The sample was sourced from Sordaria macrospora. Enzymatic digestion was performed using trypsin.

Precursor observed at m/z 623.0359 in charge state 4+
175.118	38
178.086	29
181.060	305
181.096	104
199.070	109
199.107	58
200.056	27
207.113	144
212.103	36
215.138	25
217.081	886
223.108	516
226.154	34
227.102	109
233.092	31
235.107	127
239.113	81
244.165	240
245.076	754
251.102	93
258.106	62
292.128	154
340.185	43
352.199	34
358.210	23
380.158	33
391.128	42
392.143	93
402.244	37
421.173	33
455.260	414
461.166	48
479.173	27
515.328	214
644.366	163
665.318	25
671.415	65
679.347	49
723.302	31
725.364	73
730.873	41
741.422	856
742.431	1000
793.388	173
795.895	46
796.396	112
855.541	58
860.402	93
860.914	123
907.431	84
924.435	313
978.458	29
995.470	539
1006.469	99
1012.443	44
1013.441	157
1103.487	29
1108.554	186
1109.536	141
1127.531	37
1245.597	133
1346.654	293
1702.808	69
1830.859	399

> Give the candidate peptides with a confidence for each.
1. DEFSYQEMITHLAMNSHPNPK (0.99)

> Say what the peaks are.
244.17 -> y2, 358.21 -> y3, 455.26 -> y4, 679.35 -> y6, 340.19 -> y6^2+, 793.39 -> y7, 924.44 -> y8, 995.47 -> y9, 1108.55 -> y10, 1245.60 -> y11, 1346.65 -> y12, 795.90 -> y14^2+, 860.40 -> y15^2+, 245.08 -> b2, 392.14 -> b3, 479.17 -> b4, 226.15 -> y2-H2O, 978.46 -> y9-NH3, 665.32 -> y12-NH3^2+, 1702.81 -> y15-NH3, 1830.86 -> y16-NH3, 461.17 -> b4-H2O, 217.08 -> a2, 207.11 -> internal FS-CO, 212.10 -> internal PN, 215.14 -> internal IT, 223.11 -> internal SY-CO, 233.09 -> internal SY-H2O, 235.11 -> internal FS, 239.11 -> internal TH, 251.10 -> internal SY, 258.11 -> internal QE, 292.13 -> internal YQ, 352.20 -> internal ITH, 421.17 -> internal YQE
Probable second peptide in the scan: FDNKWTYGLPELVQR, 3+, precursor 622.66. Ions: 175.12 -> y1, 402.24 -> y3, 515.33 -> y4, 644.37 -> y5, 741.42 -> y6, 1012.44 -> b8